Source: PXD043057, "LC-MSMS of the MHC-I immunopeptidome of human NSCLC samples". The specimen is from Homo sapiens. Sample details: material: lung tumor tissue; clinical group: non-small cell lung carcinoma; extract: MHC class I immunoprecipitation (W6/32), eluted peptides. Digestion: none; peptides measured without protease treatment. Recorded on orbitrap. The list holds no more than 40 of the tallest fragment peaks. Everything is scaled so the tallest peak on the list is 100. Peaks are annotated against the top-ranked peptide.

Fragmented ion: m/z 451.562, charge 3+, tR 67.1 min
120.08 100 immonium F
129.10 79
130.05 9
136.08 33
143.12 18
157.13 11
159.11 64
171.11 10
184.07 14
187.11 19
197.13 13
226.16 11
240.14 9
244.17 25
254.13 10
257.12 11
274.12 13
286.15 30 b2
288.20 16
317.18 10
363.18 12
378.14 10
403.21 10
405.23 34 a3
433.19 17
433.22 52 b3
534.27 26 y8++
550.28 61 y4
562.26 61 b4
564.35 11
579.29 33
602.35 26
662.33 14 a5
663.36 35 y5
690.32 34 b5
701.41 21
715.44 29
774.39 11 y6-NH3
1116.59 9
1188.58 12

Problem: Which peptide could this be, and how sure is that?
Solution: REFEQLNRNF (high)